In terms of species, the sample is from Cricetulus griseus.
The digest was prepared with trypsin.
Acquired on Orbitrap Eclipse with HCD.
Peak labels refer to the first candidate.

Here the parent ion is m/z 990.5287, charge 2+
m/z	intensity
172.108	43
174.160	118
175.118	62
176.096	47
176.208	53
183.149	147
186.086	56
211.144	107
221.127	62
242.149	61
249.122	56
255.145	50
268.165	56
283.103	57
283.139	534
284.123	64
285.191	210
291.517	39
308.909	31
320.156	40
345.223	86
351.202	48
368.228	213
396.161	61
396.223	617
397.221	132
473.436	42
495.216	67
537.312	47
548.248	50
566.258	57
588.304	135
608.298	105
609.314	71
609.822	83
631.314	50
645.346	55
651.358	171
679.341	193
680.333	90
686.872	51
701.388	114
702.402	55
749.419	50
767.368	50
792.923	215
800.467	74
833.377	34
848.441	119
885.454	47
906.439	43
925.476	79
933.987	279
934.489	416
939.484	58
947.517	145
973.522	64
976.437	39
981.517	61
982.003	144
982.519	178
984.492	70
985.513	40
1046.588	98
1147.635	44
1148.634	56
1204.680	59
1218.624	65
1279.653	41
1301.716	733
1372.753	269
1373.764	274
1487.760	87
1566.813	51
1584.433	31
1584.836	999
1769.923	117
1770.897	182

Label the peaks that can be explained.
175.118 (y1 +R) | 345.223 (y3 +GL) | 588.304 (y6 +GGE) | 701.388 (y7 +L) | 800.467 (y8 +V) | 947.517 (y9 +F) | 1046.588 (y10 +V) | 1147.635 (y11 +T) | 1204.680 (y12 +G) | 1301.716 (y13 +P) | 651.358 (y13 2+) | 1372.753 (y14 +A) | 686.872 (y14 2+) | 1487.760 (y15 +D) | 1584.836 (y16 +P) | 792.923 (y16 2+) | 1769.923 (y18 +GQ) | 885.454 (y18 2+) | 933.987 (y19 2+ +P) | 211.144 (b2 +LP) | 268.165 (b3 +G) | 396.223 (b4 +Q) | 608.298 (b6 +PD) | 679.341 (b7 +A) | 1279.653 (b13) | 1566.813 (y16-H2O) | 848.441 (y17-NH3 2+) | 925.476 (y19-NH3 2+) | 183.149 (a2) | 368.228 (a4) | 981.517 (parent-H2O 2+) | 982.003 (parent-NH3 2+) | 186.086 (int(GQ)) | 283.139 (int(PGQ)) | 284.123 (int(PDA)) | 495.216 (int(PGQPD)) | 566.258 (int(PGQPDA)) | 934.489 (y19 2+ isotope) | 1148.634 (y11 isotope) | 1373.764 (y14 isotope)

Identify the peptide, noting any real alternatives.
LPGQPDAPGTVFVLGGEGLR
Probability correct: 99%
Also possible: none